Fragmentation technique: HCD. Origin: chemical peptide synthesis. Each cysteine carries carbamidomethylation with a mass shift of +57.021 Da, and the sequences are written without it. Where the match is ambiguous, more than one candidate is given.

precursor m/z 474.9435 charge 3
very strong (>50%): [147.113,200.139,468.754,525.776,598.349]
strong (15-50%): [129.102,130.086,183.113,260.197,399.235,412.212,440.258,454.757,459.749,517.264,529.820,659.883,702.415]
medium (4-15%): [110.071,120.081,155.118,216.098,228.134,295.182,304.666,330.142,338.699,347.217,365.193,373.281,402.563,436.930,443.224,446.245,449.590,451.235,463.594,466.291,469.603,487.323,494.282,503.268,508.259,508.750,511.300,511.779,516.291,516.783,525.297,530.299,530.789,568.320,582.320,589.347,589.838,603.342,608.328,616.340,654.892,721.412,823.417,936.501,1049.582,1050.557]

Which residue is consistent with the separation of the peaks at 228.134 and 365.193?
It works out to 137.059, which fits histidine (H) (residue mass 137.059).

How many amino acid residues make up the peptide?
Peptide length = 12 residues.

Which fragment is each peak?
[(147.113, "y1"), (260.197, "y2"), (373.281, "y3"), (487.323, "y4"), (702.415, "y6"), (529.820, "y9(2+)"), (598.349, "y10(2+)"), (399.235, "y10(3+)"), (654.892, "y11(2+)"), (436.930, "y11(3+)"), (228.134, "b2"), (365.193, "b3"), (608.328, "b5"), (304.666, "b5(2+)"), (721.412, "b6"), (936.501, "b8"), (468.754, "b8(2+)"), (525.776, "b9(2+)"), (582.320, "b10(2+)"), (129.102, "y1-18"), (130.086, "y1-17"), (589.347, "y10-18(2+)"), (589.838, "y10-17(2+)"), (459.749, "b8-18(2+)"), (517.264, "b9-17(2+)"), (200.139, "a2"), (216.098, "int SQ"), (330.142, "int SQN"), (443.224, "int ISQN"), (494.282, "int LHRS"), (110.071, "immonium H")]

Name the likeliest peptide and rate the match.
NLHRSISQNLLK
Match probability: 99%
Also possible: none in contention